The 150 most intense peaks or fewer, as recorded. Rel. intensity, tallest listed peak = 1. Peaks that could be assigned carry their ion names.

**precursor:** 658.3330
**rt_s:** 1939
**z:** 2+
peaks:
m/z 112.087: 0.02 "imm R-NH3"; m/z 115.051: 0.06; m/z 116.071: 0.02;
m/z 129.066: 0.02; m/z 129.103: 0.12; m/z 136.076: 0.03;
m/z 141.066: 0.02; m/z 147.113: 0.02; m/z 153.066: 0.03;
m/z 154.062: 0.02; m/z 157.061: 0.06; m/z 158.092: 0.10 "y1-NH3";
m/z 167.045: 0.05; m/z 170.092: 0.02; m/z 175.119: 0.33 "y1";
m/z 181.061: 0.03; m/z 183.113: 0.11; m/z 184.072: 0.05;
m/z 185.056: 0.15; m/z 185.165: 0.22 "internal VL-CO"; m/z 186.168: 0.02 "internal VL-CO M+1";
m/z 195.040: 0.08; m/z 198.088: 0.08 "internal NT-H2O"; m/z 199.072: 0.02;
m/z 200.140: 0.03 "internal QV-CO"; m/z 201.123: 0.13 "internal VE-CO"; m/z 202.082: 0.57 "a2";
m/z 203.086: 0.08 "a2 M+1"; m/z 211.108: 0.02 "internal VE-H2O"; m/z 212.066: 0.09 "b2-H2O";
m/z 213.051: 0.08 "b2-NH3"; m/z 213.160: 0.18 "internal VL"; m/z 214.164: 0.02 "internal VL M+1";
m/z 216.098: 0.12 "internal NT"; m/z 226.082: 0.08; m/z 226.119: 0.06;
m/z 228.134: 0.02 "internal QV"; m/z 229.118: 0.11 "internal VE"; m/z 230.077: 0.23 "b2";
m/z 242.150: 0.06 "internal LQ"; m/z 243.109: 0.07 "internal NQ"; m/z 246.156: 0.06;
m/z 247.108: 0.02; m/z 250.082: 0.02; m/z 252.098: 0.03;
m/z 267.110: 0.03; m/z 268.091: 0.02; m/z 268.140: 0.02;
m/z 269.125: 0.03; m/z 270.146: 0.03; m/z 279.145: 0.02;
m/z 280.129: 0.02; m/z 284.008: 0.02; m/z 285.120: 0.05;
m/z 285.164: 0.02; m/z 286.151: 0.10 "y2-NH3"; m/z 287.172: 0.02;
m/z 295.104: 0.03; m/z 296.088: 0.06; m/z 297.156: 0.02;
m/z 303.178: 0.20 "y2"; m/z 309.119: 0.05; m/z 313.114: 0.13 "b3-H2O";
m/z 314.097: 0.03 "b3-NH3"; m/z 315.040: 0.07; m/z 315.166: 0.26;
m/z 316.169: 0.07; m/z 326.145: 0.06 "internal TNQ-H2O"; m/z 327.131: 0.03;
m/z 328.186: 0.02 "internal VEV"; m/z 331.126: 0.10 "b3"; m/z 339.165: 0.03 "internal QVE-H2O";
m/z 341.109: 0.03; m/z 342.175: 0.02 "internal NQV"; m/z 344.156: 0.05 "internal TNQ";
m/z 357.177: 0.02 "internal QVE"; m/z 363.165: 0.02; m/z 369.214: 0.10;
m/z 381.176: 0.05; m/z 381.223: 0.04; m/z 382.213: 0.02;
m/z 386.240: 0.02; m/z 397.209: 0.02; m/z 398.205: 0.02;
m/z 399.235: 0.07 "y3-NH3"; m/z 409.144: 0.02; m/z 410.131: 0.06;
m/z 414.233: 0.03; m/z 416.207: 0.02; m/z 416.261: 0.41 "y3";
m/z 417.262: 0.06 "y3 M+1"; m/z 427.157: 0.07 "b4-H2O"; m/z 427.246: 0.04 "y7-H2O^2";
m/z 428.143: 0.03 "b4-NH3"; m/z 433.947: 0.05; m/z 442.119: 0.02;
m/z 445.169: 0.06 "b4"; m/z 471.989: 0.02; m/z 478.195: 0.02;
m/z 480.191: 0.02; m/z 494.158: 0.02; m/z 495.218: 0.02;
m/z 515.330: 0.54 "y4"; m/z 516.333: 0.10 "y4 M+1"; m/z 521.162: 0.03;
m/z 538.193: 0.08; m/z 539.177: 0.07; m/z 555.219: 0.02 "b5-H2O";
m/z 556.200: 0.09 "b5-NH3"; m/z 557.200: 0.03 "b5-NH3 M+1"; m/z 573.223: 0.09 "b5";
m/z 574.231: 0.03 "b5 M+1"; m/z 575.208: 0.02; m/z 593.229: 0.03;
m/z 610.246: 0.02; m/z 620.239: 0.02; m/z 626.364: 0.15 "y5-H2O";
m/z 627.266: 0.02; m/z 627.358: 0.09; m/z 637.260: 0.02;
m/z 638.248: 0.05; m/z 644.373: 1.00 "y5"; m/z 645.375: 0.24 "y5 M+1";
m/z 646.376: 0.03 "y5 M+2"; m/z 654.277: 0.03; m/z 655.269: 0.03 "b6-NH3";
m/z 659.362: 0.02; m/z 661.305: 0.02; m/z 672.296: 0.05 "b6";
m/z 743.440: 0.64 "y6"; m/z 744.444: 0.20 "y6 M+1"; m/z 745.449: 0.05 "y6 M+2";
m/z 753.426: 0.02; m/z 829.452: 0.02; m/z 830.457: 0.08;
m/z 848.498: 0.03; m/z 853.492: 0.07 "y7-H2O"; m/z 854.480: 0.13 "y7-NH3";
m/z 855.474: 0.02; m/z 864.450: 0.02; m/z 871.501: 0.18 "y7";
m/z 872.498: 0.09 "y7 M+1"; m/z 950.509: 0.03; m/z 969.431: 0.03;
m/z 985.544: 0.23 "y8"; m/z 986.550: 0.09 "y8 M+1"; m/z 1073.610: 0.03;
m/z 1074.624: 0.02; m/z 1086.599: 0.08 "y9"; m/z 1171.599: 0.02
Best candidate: DNTNQVEVLQR (99%)
Formula: C53H90N18O21
Matched intensity: 70%
Cleavages seen: 9 of 10

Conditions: Sample origin: Homo sapiens. For these spectra the fragmentation method was HCD.